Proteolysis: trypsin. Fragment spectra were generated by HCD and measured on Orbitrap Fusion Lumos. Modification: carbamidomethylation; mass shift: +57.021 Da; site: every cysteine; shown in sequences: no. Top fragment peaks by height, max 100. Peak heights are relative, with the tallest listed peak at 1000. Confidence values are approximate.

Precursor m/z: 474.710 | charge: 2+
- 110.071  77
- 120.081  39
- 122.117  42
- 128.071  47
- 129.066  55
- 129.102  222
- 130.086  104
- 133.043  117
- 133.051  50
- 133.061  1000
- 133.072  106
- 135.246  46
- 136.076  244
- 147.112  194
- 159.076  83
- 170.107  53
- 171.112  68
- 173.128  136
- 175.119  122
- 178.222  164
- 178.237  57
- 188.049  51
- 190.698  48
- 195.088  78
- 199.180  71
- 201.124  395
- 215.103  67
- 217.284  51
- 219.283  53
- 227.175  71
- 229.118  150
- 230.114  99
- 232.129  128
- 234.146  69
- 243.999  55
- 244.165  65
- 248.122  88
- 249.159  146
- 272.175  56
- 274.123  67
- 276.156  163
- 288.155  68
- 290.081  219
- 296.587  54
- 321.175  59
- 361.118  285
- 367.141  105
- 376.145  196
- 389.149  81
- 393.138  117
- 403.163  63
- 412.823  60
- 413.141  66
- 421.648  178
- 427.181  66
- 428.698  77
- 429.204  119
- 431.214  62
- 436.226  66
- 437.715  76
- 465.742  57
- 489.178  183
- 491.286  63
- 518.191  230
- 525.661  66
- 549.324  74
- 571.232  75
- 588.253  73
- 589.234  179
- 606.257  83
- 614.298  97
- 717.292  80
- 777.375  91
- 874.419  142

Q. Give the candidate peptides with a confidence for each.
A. DICEAQVN 98%

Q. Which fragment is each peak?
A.
133.061 → y1+
232.129 → y2+
229.118 → b2+
389.149 → b3+
518.191 → b4+
589.234 → b5+
717.292 → b6+
215.103 → y2-NH3+
201.124 → a2+
361.118 → internal-CEA
403.163 → internal-ICE
489.178 → internal-CEAQ
133.043 → immonium C(cam)